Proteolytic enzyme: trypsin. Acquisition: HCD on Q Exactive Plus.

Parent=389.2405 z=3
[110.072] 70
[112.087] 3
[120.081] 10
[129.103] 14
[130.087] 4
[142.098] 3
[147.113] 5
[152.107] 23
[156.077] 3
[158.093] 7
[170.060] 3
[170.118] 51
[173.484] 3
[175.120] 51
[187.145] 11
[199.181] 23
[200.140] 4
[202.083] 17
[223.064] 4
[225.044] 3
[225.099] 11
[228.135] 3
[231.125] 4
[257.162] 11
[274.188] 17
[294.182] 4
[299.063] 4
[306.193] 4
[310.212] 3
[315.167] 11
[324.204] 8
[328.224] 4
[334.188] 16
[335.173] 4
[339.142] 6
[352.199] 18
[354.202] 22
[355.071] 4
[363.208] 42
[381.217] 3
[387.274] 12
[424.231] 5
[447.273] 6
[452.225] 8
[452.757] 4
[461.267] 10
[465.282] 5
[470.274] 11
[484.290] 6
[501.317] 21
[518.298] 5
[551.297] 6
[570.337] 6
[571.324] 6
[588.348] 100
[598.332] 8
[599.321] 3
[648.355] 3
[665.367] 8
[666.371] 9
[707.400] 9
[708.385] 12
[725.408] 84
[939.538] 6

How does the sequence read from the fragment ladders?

Given a precursor m/z of 389.2405 and a charge of 3+, the neutral mass equals 1164.700 Da.

Take water plus a proton (19.018) as the start and read the y series from the C-terminus:
y1 175.120: +156.102 = R
y2 274.188: +99.068 = V
y3 387.274: +113.086 = L/I
y4 501.317: +114.043 = N
y5 588.348: +87.031 = S
y6 725.408: +137.060 = H
y 939.538: +214.130 = a gap, perhaps L/I + T
End of the y ladder to MH+: 226.17 = a gap consistent with L/I + L/I

These singly charged ions give only part of the sequence: {226.17}{214.130}HSNLVR. Any L could be I.

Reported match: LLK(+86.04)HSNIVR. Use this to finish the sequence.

Gap 226.17 -> LL (226.168)
Gap 214.130 -> K(+86.04) (214.132)
The peptide's calculated mass is 1164.698 Da.

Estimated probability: 0.90
Labelled peaks: 110.072 H immonium, 112.087 R-NH3 immonium, 158.093 y1-NH3, 175.120 y1, 199.181 a2, 200.140 internal-NI-CO, 202.083 internal-SN, 225.099 internal-HS, 228.135 internal-NI, 257.162 y2-NH3, 274.188 y2, 315.167 internal-SNI, 324.204 internal-K(+86.04)H-CO, 328.224 internal-LK(+86.04), 339.142 internal-HSN, 352.199 internal-K(+86.04)H, 354.202 y6-H2O^2, 363.208 y6^2, 381.217 b6-H2O^2, 387.274 y3, 452.225 internal-HSNI, 461.267 y7-H2O^2, 465.282 internal-LK(+86.04)H, 470.274 y7^2, 484.290 y4-NH3, 501.317 y4, 518.298 y8-NH3^2, 570.337 y5-H2O, 571.324 y5-NH3, 588.348 y5, 707.400 y6-H2O, 708.385 y6-NH3, 725.408 y6, 939.538 y7